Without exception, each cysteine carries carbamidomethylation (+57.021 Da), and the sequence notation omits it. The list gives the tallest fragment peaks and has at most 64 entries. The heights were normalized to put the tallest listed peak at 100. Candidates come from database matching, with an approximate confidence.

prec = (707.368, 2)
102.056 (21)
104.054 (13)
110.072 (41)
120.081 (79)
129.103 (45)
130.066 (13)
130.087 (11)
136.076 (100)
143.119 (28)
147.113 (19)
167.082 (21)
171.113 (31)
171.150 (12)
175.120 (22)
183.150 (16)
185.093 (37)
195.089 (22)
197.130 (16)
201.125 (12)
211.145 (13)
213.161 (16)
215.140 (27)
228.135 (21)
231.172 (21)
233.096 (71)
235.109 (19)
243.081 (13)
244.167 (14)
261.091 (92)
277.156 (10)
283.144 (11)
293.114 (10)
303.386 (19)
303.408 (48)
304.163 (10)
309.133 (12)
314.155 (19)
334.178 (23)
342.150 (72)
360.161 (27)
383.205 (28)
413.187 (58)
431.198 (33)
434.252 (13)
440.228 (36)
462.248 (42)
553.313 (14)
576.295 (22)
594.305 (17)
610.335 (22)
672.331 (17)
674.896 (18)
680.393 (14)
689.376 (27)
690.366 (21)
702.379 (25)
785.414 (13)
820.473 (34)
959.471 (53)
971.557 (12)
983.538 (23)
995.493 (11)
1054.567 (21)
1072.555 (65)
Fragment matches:
383.21 y3
440.23 y4
553.31 y5
610.34 y6
820.47 y8
983.54 y9
1054.57 y10
261.09 b2
360.16 b3
431.20 b4
228.14 y2-H2O
690.37 y7-NH3
243.08 b2-H2O
342.15 b3-H2O
413.19 b4-H2O
102.06 a1
233.10 a2
143.12 int(VA-CO)
171.11 int(VA)
183.15 int(IP-CO)
195.09 int(GH)
211.15 int(IP)
235.11 int(AY)
277.16 int(YI)
309.13 int(GHN)
334.18 int(VAY)
462.25 int(PGIGH)
576.30 int(PGIGHN)
104.05 Imm-M
110.07 Imm-H
136.08 Imm-Y
Best match: EMVAYIPGIGHNL
Match probability: 0.99
Modified residues: none; Chemical formula: C64H100N16O18S; Calculated mass: 1412.7122 Da; Bonds covered: 8 of 12; Organism: Drosophila melanogaster; Peptide ends: one end was not made by the enzyme

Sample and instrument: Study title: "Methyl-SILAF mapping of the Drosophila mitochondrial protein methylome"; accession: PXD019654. The sample originates from Drosophila melanogaster. Proteolysis: trypsin. These are HCD spectra.